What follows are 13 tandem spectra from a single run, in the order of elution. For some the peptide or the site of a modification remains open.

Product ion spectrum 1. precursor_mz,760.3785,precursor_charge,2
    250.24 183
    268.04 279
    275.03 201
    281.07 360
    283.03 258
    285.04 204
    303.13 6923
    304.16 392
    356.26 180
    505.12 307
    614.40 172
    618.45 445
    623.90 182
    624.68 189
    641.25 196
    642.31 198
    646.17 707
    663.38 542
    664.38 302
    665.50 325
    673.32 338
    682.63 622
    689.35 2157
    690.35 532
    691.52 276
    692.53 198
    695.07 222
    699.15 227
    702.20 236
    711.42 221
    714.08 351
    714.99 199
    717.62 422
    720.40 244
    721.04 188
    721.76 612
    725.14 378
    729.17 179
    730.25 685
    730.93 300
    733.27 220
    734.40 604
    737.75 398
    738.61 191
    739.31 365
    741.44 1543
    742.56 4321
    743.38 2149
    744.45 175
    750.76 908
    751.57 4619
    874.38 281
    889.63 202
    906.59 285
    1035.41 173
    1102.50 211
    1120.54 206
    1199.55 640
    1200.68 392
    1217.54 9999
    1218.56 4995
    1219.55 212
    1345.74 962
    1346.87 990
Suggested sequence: HHVLHDQNVDKR plus a sodium ion in place of a proton (+21.982 Da), site not determined (prob. 90%)
Annotation: 275.03 [b2+] | 303.13 [y2+] | 741.44 [y6-H2O+] | 751.57 [precursor-H2O++] | 1102.50 [b9+] | 1199.55 [b10-H2O+] | 1200.68 [b10-H2O+ isotope] | 1217.54 [b10+] | 1218.56 [b10+ isotope] | 1345.74 [b11+] | 1346.87 [b11+ isotope]

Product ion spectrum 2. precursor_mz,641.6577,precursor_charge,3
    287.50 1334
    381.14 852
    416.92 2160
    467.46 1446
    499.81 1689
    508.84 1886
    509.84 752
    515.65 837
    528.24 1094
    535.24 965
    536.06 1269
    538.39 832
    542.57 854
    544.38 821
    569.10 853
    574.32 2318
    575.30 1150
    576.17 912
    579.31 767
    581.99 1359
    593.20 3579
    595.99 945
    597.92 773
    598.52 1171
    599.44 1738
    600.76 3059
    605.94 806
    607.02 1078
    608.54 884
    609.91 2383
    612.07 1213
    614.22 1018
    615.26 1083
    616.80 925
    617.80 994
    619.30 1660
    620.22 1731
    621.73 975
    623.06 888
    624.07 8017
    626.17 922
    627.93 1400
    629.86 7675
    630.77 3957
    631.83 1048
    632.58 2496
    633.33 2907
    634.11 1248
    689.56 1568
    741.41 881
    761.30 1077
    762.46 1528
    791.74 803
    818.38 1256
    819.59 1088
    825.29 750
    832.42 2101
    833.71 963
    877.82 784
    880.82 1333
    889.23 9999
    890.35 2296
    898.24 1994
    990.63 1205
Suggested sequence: not identified

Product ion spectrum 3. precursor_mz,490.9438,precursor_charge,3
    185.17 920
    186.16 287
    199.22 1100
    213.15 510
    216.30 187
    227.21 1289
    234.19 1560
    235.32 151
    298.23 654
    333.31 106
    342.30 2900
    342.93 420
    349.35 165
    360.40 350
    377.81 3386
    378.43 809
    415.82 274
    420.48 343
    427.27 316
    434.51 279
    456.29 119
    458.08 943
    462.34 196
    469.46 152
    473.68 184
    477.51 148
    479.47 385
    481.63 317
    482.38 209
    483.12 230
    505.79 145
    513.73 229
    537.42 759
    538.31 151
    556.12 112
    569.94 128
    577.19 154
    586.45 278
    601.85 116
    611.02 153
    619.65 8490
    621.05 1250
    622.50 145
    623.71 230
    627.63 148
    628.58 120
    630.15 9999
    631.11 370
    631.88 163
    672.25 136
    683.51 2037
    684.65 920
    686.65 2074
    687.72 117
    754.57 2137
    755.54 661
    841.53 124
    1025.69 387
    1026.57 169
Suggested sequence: VLGKPKQEELN(deam)SK (prob. 98%)
Annotation: 185.17 [a2+] | 213.15 [b2+] | 234.19 [y2+] | 415.82 [y7-H2O++] | 420.48 [y11+++] | 458.08 [y12+++] | 537.42 [y9++] | 619.65 [b11++] | 621.05 [y11-H2O++] | 630.15 [y11++] | 686.65 [y12++]

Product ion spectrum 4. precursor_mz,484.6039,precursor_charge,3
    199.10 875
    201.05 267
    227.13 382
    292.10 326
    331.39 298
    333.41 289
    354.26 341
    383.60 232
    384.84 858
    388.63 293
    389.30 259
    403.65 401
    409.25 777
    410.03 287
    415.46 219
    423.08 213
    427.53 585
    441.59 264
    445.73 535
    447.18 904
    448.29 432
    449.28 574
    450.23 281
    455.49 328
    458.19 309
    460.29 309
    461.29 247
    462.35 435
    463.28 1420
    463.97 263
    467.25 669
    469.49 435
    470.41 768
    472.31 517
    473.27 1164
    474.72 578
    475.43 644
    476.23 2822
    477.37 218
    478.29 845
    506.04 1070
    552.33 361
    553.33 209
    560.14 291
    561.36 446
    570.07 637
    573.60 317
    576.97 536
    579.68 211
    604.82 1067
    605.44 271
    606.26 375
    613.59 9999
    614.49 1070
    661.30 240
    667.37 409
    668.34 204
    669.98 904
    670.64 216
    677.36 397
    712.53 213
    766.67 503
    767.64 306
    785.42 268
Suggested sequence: IISKIENH(cam)EGVR (prob. 60%); IISKIE(cam)NHEGVR (prob. 5%); IISKIENHE(cam)GVR (prob. 5%)
Annotation, assuming the first: 199.10 [a2+] | 227.13 [b2+] | 384.84 [y6++] | 447.18 [y11+++] | 460.29 [y4+] | 506.04 [y8++] | 613.59 [y10++] | 669.98 [y11++]

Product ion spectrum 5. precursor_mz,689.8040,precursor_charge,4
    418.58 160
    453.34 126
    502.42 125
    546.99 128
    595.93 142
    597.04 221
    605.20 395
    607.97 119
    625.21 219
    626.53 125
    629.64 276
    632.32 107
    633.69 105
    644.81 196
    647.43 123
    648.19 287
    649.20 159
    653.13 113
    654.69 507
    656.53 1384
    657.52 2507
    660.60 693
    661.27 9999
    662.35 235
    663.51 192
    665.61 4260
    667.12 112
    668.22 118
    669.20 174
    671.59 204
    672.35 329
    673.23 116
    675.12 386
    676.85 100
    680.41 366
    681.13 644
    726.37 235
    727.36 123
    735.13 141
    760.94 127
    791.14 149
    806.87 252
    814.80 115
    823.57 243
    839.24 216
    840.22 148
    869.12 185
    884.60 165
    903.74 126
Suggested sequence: QLHGHREHDNEDLGDS(ph)AENHLPR (prob. 55%)
Annotation: 665.61 [precursor-H3PO4++++]

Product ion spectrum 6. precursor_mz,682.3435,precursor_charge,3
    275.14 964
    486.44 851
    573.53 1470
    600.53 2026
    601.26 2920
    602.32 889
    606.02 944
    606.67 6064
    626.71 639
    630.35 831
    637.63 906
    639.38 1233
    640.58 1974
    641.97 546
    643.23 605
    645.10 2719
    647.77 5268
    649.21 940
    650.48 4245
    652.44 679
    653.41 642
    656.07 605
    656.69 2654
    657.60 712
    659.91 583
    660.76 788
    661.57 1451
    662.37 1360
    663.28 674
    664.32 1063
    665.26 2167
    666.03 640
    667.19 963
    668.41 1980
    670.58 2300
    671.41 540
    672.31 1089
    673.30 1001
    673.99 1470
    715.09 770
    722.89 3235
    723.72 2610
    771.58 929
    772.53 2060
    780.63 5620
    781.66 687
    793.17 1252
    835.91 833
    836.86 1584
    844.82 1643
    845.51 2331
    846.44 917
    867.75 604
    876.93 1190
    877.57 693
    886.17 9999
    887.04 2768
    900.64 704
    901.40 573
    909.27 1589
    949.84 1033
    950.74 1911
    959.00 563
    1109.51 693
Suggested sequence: no confident match

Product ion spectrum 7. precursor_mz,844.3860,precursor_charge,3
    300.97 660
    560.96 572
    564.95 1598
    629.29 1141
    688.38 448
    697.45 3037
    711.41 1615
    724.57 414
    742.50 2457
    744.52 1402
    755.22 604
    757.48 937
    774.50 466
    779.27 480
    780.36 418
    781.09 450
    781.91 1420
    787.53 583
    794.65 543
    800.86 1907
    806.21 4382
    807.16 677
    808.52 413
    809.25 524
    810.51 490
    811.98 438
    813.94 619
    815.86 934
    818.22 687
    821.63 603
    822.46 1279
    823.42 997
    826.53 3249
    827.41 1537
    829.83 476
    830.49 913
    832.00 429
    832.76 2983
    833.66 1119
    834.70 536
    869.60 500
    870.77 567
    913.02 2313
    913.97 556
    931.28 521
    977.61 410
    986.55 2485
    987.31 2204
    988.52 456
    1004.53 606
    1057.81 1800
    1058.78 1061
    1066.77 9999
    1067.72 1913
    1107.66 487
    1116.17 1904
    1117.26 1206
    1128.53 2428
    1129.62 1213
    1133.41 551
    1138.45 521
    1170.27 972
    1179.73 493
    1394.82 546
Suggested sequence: N(deam)GQVC(cam)FSTQDHKPC(cam)NPVEKER (prob. 95%)
Annotation: 300.97 [b3+] | 564.95 [y9++] | 629.29 [y10++ or b11-H2O++] | 688.38 [y11-H2O++] | 697.45 [y11++] | 711.41 [y17+++] | 744.52 [y18+++] | 757.48 [y6+] | 806.21 [y20+++] | 869.60 [y14++] | 913.02 [y15++] | 1066.77 [y17++] | 1116.17 [y18++] | 1128.53 [y9+] | 1129.62 [y9+ isotope] | 1138.45 [b10+] | 1170.27 [b20-H2O++]

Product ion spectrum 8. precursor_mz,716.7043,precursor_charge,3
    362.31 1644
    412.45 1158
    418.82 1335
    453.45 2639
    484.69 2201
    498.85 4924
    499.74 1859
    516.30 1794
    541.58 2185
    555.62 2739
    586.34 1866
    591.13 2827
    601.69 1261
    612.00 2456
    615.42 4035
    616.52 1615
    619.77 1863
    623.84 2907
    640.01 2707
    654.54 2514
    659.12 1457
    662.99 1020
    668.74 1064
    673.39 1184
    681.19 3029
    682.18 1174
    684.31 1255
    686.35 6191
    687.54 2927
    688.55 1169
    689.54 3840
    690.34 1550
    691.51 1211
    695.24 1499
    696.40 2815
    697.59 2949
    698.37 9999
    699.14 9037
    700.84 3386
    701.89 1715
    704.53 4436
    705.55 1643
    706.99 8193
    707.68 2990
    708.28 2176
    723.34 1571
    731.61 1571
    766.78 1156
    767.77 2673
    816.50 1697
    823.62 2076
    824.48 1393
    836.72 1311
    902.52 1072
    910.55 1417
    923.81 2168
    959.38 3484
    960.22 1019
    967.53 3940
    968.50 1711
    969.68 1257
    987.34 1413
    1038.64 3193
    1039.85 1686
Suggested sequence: RINMAHLC(cam)IAGSHAVNGVAR via the M+1 peak (prob. 20%); RINMAHLC(cam)IAGSHAVN(deam)GVAR (prob. 10%)
Annotation, assuming the first: 362.31 [b6++] | 412.45 [y8++] | 418.82 [b7++] | 498.85 [b8++] | 516.30 [y5+] | 586.34 [b5+] | 591.13 [b10++] | 615.42 [y6+] | 616.52 [y6+ isotope] | 662.99 [b12++] | 686.35 [y7+] | 687.54 [y7+ isotope] | 723.34 [b6+] | 731.61 [b13++] | 816.50 [b15++] | 823.62 [y8+] | 824.48 [y8+ isotope] | 910.55 [y9+] | 967.53 [y10+] | 968.50 [y10+ isotope] | 1038.64 [y11+]

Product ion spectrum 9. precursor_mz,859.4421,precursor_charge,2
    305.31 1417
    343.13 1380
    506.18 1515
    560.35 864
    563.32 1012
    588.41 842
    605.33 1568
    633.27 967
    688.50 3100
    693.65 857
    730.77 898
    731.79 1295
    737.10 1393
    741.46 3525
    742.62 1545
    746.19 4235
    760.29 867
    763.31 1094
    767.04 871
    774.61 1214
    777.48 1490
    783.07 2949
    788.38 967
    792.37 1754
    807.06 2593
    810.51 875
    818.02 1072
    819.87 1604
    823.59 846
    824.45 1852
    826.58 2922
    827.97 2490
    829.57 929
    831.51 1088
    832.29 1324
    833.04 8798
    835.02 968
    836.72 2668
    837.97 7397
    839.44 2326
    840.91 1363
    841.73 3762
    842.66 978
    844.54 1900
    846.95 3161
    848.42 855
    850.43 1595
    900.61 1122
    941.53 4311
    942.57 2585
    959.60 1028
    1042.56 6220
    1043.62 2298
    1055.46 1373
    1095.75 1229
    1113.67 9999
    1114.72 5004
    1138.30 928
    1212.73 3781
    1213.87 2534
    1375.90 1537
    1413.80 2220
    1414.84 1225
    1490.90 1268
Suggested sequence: no confident match

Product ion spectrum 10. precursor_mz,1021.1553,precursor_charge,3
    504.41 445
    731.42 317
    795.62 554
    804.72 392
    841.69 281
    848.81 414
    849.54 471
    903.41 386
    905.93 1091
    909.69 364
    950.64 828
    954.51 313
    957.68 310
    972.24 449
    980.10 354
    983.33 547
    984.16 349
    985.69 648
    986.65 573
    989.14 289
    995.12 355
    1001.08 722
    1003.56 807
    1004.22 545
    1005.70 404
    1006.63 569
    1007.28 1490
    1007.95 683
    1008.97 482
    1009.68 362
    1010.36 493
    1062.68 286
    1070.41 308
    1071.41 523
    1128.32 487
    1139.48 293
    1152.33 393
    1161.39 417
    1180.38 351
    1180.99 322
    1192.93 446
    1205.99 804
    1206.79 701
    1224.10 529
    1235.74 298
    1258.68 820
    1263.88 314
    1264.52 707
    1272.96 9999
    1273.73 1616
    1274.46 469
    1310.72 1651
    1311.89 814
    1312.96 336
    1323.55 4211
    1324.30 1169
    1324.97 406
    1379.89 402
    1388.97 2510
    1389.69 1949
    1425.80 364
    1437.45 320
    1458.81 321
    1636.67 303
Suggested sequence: NK(carb)MTPSGYTLDQC(cam)IQTGVDNPGHPFIK (prob. 20%); (carb)-NKMTPSGYTLDQC(cam)IQTGVDNPGHPFIK (prob. 15%)
Annotation, assuming the first: 504.41 [y4+] | 795.62 [y7+] | 905.93 [y16++] | 909.69 [y8+] | 1152.33 [y20++] | 1224.10 [y22++] | 1272.96 [y23++] | 1323.55 [y24++] | 1388.97 [y25++]

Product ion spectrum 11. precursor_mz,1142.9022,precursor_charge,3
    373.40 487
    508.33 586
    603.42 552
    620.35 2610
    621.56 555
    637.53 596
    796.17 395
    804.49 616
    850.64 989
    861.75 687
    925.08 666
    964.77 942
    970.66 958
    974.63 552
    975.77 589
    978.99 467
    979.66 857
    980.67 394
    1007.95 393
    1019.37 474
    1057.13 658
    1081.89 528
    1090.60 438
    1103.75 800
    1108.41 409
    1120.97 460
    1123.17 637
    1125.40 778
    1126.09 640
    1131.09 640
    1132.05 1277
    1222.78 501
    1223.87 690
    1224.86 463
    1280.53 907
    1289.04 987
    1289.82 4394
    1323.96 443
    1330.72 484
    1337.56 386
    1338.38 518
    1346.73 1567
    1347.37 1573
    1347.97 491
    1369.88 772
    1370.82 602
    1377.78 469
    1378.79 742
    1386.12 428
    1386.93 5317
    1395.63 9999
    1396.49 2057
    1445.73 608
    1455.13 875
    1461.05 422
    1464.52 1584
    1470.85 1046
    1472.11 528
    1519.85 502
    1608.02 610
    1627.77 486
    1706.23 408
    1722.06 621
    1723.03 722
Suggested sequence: C(cam)VIKHPN(deam)GTQETILLNHTFNETQIEWFR (prob. 80%); C(cam)VIKHPNGTQETILLN(deam)HTFNETQIEWFR (prob. 15%)
Annotation, assuming the first: 373.40 [b3+] | 508.33 [y3+] | 620.35 [y4-NH3+ or b5-H2O+] | 637.53 [y4+] | 804.49 [y12++] | 850.64 [b7+] | 974.63 [y15++] | 979.66 [y7+] | 980.67 [y7+ isotope] | 1081.89 [y17++] | 1090.60 [y8-H2O+] | 1222.78 [y9+] | 1280.53 [y21-H2O++] | 1289.04 [y21++] | 1346.73 [y22++] | 1369.88 [y10+] | 1370.82 [y10+ isotope] | 1386.93 [b24-H2O++ or y23-NH3++] | 1395.63 [y23++] | 1455.13 [y24-H2O++] | 1470.85 [y11+] | 1608.02 [y12+] | 1706.23 [b15+] | 1722.06 [y13+] | 1723.03 [y13+ isotope]

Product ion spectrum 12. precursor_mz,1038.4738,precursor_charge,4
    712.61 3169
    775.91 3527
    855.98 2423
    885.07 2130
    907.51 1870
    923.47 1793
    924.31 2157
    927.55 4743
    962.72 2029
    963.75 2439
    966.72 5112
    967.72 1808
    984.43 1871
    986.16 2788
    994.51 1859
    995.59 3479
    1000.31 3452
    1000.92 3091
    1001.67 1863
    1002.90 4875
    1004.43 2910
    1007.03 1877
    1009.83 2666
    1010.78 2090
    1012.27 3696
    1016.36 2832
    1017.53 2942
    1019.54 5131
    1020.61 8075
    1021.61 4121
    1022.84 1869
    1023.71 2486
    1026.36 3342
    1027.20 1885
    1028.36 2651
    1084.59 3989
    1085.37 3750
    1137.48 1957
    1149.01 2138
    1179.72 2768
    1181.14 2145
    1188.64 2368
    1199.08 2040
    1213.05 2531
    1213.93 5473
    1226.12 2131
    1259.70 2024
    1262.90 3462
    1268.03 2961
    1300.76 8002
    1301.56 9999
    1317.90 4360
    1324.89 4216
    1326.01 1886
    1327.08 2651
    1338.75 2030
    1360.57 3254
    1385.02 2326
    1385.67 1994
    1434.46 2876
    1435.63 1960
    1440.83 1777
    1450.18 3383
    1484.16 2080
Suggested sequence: no peptide assigned

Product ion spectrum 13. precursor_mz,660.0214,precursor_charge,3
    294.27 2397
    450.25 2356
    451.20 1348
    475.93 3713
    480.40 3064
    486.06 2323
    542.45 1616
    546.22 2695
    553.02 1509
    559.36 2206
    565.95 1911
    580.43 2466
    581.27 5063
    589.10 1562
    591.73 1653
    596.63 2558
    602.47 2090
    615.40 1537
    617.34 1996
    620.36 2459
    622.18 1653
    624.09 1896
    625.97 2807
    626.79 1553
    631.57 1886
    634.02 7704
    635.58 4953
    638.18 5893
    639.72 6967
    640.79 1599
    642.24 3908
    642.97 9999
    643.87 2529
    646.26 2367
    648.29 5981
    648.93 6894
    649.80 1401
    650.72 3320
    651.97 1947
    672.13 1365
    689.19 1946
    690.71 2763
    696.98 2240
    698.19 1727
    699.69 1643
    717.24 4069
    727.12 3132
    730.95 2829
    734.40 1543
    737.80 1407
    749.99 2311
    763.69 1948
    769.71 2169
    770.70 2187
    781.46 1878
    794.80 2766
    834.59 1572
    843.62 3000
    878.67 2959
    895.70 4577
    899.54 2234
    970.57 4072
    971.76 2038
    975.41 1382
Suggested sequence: (carb)-AVEKLSVEALNSLTGEFK (prob. 50%); AVEK(carb)LSVEALNSLTGEFK (prob. 20%)
Annotation, assuming the first: 294.27 [y2+] | 480.40 [y4+] | 486.06 [b9++] | 542.45 [b10++] | 581.27 [y5+] | 642.97 [b12++] | 699.69 [b13++] | 749.99 [b14++] | 781.46 [y7+] | 895.70 [y8+] | 899.54 [b8+] | 970.57 [b9+] | 971.76 [b9+ isotope]

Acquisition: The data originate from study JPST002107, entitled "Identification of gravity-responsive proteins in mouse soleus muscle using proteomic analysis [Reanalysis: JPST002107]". The analysed material came from Mus musculus. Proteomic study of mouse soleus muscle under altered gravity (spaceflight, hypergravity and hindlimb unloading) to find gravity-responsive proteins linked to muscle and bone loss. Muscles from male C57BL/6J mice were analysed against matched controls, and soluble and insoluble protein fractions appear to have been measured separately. Recorded for this sample: strain: C57BL/6J; material: soleus muscle; treatment: hypergravity. The proteins were cleaved with trypsin. Acquisition was done on LTQ Orbitrap Elite. MS2 resolution: low (0.5 m/z tolerance).